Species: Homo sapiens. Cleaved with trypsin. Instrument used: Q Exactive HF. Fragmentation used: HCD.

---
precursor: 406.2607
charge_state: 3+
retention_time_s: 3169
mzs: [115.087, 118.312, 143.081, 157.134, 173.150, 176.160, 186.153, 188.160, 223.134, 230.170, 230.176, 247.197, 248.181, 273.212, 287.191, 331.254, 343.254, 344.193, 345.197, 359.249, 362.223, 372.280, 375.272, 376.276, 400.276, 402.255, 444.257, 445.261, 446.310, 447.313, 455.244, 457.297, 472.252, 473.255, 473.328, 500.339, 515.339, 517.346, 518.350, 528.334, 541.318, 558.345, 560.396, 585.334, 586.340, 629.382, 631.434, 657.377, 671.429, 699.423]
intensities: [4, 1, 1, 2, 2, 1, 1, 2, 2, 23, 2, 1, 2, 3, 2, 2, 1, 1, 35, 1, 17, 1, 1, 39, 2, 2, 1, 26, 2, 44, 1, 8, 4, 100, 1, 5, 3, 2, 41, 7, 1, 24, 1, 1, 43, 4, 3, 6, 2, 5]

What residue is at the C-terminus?
Lysine, symbol K.

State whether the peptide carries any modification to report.
Yes, this peptide has a TMT 6/10/11-plex tag on the N-terminus and a TMT 6/10/11-plex tag on K7.

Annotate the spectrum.
115.087 int. AA-CO; 143.081 int. AA; 230.170 tag ion; 345.197 b1; 359.249 y1-NH3; 376.276 y1; 445.261 a2; 447.313 y2; 455.244 b2-H2O; 473.255 b2; 500.339 y3-H2O; 518.350 y3; 558.345 a3; 586.340 b3; 631.434 y4; 671.429 a4; 699.423 b4

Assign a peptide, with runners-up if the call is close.
(tmt)-DQLLAAK(tmt), 99%

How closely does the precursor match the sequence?
The deviation from the calculated m/z of 406.2604 is +0.8 ppm.

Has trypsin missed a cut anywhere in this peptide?
None present.

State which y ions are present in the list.
y1, y2, y3 and y4.

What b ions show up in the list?
b1, b2, b3 and b4.